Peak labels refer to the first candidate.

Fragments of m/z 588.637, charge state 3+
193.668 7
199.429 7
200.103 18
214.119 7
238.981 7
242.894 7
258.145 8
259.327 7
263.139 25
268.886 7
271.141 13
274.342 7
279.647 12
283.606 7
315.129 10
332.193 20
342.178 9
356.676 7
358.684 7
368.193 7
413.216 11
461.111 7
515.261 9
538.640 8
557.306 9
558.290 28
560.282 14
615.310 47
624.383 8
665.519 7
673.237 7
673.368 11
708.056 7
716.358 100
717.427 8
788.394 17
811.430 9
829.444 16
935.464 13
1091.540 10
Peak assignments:
332.193,y3
558.290,y5
279.647,y5++
615.310,y6
716.358,y7
358.684,y7++
829.444,y8
1091.540,y10
214.119,b3
342.178,b4
413.216,b5
560.282,b6
673.368,b7
788.394,b8
935.464,b9
258.145,y2-NH3
200.103,internal-AQ
271.141,internal-AAQ
315.129,internal-EGQ
First choice: AAAQAFIDFLTGPEGQK, probability 99%
Chemical formula: C80H122N20O25
Intensity explained: 68%
Cleavages seen: 11 of 16
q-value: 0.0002
Protein match: ABC transporter, periplasmic substrate-binding protein (CT0670, Q8KEL8)
Location: 232-248
Order not shown by the fragments: P13-E14, G15-K17

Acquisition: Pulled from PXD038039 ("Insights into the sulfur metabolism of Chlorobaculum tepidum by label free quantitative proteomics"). Organism: Chlorobaculum tepidum TLS. Conditions of this sample: material: extracellular sulfur globules; time: 40 hours post incubation. The sample was digested using trypsin. Precursor fragmentation: HCD.